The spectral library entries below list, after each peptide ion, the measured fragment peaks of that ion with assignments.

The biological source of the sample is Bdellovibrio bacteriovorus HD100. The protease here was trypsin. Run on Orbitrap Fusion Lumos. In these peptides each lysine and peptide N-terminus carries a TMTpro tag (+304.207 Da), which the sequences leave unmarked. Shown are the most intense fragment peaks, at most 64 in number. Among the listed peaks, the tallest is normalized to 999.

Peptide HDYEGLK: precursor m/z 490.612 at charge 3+
201.123	84	?
207.643	174	?
221.640	290	b1(2+)
226.817	552	?
230.170	347	?
232.177	60	?
243.161	74	?
251.103	78	?
279.153	656	b2(2+)
296.203	60	?
305.214	449	cleaved tag
323.224	314	?
337.682	74	?
346.688	260	?
348.257	82	?
360.684	94	b3(2+)
364.251	59	?
376.252	117	?
381.616	61	?
388.288	196	?
418.298	121	?
420.993	145	?
442.273	228	b1
451.320	999	y1
453.719	202	b5(2+)
507.857	68	?
546.357	77	?
552.369	115	?
557.300	475	b2
562.353	79	?
564.406	114	y2
579.377	122	?
580.367	76	?
582.401	114	?
599.740	182	?
600.404	170	?
601.741	507	?
621.422	281	y3
651.397	78	?
667.393	366	?
745.381	66	?
750.468	74	y4
787.528	69	?
788.517	55	?
789.516	257	?
818.532	190	?
820.533	146	?
821.028	163	?
824.548	675	?
825.437	136	?
1474.924	87	?
1475.936	104	?
1477.944	87	?
1480.910	83	?
1492.970	251	?
1495.971	208	?
1520.973	72	?
Reliability: 0.99

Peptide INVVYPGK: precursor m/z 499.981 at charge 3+
136.075	337	imm(Y)
214.800	12	?
226.819	171	?
226.834	12	?
230.170	34	?
232.176	17	?
233.129	13	?
243.431	13	?
266.674	14	?
302.699	19	?
303.200	503	y3(2+)
305.214	62	cleaved tag
323.223	12	?
384.732	42	y4(2+)
388.287	23	?
389.372	11	?
390.303	54	a1
406.060	10	?
418.298	183	b1
445.258	11	?
450.279	10	?
451.280	21	?
451.319	185	y1
504.346	18	a2
507.338	30	?
508.340	592	y2
531.337	28	?
532.340	727	b2
564.401	19	?
566.327	12	?
587.383	17	y3-18
602.415	12	?
603.414	239	a3
604.400	33	?
605.393	709	y3
630.408	37	?
631.409	999	b3
680.370	13	?
699.891	21	?
702.481	64	a4
729.480	17	?
730.477	475	b4
745.491	18	?
767.457	14	?
768.457	111	y4
797.377	18	?
798.382	56	?
842.863	10	?
865.545	15	a5
893.539	46	b5
1155.694	16	?
1436.001	11	?
Reliability: 0.99

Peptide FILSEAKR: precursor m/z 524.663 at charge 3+
226.822	293	?
230.170	90	?
233.180	36	?
263.151	20	?
305.215	118	cleaved tag
307.664	23	?
323.225	102	?
339.733	78	y3(2+)
372.185	26	?
372.687	42	?
376.287	25	?
377.237	22	?
388.287	51	?
404.252	32	y4(2+)
404.283	51	?
420.240	36	?
421.721	30	?
424.288	62	a1
451.319	127	?
452.283	228	b1
477.263	35	?
491.279	48	?
504.309	41	y6(2+)
518.660	31	prec-18(3+)
560.855	40	y7(2+)
564.402	32	?
565.365	214	b2
590.393	62	y2-17
637.384	68	?
661.432	47	y3-17
670.406	64	?
671.909	52	?
678.452	120	b3
697.414	82	?
697.911	124	?
699.425	86	?
705.424	71	?
705.924	580	?
706.423	999	?
707.929	690	?
807.493	23	y4
822.460	43	?
846.480	27	?
847.480	33	?
869.479	30	?
877.511	58	y5-17
894.532	145	b5
959.568	21	?
960.562	31	?
965.569	39	b6
990.591	32	y6-17
1007.614	111	y6
1107.632	21	?
1120.702	63	y7
1178.673	29	?
1179.659	36	?
1185.692	34	?
1187.701	35	?
1249.703	372	?
1251.705	552	?
1257.725	483	?
1261.739	317	?
1263.736	177	?
1280.702	155	?
Reliability: 0.99